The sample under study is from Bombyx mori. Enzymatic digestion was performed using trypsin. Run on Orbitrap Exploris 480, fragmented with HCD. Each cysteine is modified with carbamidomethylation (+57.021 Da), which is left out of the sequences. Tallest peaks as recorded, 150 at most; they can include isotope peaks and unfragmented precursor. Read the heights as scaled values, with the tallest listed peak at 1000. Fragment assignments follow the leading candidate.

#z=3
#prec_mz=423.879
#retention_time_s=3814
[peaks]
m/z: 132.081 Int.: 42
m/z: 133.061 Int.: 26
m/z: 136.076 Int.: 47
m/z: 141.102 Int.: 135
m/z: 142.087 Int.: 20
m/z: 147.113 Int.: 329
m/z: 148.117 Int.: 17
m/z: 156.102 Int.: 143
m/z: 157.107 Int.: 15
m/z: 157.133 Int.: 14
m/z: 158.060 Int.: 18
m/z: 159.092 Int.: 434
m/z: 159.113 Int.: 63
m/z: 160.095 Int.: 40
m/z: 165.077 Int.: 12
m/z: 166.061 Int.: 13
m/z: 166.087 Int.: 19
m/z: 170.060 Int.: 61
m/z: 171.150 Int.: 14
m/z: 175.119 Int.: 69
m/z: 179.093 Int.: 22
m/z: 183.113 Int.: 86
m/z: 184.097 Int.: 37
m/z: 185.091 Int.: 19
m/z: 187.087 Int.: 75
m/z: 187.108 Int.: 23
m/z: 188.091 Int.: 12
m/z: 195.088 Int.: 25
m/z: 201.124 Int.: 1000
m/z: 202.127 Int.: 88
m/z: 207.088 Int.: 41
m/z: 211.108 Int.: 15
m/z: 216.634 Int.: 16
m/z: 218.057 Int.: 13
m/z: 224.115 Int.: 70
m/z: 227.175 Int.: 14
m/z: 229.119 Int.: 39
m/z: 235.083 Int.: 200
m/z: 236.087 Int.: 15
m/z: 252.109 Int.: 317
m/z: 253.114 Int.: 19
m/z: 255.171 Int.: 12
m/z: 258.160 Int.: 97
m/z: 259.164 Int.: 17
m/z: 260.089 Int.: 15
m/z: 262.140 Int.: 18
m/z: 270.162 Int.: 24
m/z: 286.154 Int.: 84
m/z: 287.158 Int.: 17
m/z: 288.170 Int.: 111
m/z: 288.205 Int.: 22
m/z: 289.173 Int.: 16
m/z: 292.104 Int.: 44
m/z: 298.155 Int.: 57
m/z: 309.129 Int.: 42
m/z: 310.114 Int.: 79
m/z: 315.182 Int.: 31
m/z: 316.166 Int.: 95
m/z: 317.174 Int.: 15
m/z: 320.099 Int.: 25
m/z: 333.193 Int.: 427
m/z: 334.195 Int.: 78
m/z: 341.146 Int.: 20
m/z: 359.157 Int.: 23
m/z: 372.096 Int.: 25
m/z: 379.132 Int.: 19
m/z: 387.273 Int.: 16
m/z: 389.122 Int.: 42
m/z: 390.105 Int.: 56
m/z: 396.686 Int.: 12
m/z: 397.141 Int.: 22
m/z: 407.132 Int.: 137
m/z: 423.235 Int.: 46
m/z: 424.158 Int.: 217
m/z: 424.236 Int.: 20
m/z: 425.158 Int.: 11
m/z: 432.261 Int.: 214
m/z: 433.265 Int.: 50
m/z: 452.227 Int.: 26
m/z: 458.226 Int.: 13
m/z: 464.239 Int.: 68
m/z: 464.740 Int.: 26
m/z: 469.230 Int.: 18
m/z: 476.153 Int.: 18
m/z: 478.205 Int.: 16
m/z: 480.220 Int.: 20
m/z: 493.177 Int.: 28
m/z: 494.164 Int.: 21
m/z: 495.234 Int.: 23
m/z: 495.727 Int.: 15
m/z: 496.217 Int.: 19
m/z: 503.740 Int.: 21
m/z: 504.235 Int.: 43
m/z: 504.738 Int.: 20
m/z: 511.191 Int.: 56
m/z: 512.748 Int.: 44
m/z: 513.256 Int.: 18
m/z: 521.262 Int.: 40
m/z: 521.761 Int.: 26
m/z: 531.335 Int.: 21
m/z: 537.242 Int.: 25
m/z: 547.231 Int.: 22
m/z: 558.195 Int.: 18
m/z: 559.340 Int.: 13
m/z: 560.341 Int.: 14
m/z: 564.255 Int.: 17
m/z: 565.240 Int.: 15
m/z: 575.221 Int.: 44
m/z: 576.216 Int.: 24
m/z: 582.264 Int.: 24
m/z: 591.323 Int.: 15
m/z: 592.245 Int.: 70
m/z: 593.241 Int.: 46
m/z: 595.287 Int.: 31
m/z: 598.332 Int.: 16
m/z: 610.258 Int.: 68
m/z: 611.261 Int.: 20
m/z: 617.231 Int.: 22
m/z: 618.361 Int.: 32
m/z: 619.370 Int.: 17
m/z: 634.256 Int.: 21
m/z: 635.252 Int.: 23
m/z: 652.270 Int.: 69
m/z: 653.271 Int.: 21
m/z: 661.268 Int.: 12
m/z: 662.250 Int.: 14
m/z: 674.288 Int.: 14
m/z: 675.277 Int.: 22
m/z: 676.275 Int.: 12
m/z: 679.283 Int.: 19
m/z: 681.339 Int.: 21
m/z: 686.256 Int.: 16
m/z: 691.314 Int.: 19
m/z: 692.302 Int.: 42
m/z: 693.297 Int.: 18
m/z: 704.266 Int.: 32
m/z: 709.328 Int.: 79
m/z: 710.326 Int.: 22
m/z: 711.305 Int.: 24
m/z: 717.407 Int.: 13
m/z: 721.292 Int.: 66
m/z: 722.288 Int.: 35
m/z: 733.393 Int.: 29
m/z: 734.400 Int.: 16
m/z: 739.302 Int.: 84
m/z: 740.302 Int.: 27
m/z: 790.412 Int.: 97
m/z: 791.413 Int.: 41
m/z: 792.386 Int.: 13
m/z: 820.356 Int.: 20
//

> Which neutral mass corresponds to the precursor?
1268.615 Da. Working: subtract the proton mass 1.00728 from the m/z, then multiply by 3.

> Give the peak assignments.
147.113 -> y1 | 333.193 -> y2 | 432.261 -> y3 | 216.634 -> y3 2+ | 531.335 -> y4 | 618.361 -> y5 | 733.393 -> y6 | 790.412 -> y7 | 464.239 -> y8 2+ | 521.262 -> y9 2+ | 229.119 -> b2 | 480.220 -> b4 | 537.242 -> b5 | 652.270 -> b6 | 739.302 -> b7 | 315.182 -> y2-H2O | 316.166 -> y2-NH3 | 512.748 -> y9-NH3 2+ | 211.108 -> b2-H2O | 634.256 -> b6-H2O | 721.292 -> b7-H2O | 820.356 -> b8-H2O | 201.124 -> a2 | 452.227 -> a4 | 711.305 -> a7 | 159.113 -> int. SV-CO | 187.108 -> int. SV | 195.088 -> int. HG | 224.115 -> int. NH-CO | 252.109 -> int. NH | 258.160 -> int. VW-CO | 260.089 -> int. GDS | 286.154 -> int. VW | 309.129 -> int. NHG | 310.114 -> int. HGD | 359.157 -> int. GDSV | 424.158 -> int. NHGD | 159.092 -> imm W | 148.117 -> y1 isotope | 160.095 -> imm W isotope | 202.127 -> a2 isotope | 253.114 -> int. NH isotope | 259.164 -> int. VW-CO isotope | 287.158 -> int. VW isotope | 334.195 -> y2 isotope | 425.158 -> int. NHGD isotope | 433.265 -> y3 isotope | 464.740 -> y8 2+ isotope | 521.761 -> y9 2+ isotope | 653.271 -> b6 isotope | 734.400 -> y6 isotope | 740.302 -> b7 isotope | 791.413 -> y7 isotope

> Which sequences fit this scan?
DINHGDSVVWK [firm]

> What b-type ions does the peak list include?
b2, b4, b5, b6 and b7.

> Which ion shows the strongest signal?
The annotation at m/z 201.124 is a2, which stands for the first 2 residues (DI), charge 1+, minus CO.

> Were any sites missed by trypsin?
None present.

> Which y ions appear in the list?
y1, y2, y3, y4, y5, y6, y7, y8 and y9.